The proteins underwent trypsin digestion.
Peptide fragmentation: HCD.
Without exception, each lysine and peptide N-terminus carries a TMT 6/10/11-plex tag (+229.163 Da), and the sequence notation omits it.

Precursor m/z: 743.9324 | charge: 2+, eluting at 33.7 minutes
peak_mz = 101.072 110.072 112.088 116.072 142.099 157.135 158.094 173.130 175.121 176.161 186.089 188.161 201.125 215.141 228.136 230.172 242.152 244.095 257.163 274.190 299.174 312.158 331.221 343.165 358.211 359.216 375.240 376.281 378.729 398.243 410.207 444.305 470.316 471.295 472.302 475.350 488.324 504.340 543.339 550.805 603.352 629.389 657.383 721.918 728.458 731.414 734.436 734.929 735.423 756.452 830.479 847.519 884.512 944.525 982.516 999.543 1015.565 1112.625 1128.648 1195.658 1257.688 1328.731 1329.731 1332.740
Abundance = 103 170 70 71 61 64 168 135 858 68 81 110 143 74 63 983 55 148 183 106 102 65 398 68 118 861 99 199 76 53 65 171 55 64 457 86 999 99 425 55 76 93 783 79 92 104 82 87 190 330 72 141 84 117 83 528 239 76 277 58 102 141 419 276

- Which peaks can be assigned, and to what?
  y1 +R (175.12), y2 +V (274.19), y3 +T (375.24), y4 +L (488.32), y5 +D (603.35), y6 +Q (731.41), y7 +V (830.48), y8 +N (944.53), y9 +A (1015.57), y10 +L (1128.65), b1 +E (359.22), b2 +L (472.30), b3 +A (543.34), b4 +N (657.38), b5 +V (756.45), b6 +Q (884.51), b7 +D (999.54), b8 +L (1112.63), y1-NH3 (158.09), y2-NH3 (257.16), y3-NH3 (358.21), y4-H2O (470.32), y4-NH3 (471.30), b7-NH3 (982.52), b9-H2O (1195.66), a1 (331.22), a2 (444.31), a4 (629.39), a5 (728.46), prec-H2O²⁺ (734.93), prec-NH3²⁺ (735.42), int TV-CO (173.13), int AN (186.09), int TV (201.13), int LT (215.14), int VQ (228.14), int QD (244.10), int LAN (299.17), int VQD (343.17), int LANV (398.24), imm(Q) (101.07), imm(R-NH3) (112.09), intact tag (230.17)

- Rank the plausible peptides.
  ELANVQDLTVR (confident)

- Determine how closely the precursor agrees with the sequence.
  Against the calculated m/z of 743.9250, the error is +10.0 ppm.

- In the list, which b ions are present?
  b1, b2, b3, b4, b5, b6, b7 and b8.

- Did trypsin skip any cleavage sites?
  No missed cleavages.

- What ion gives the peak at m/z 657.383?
  At m/z 657.383 the ion is b4, which denotes the first 4 residues (ELAN), charge 1+.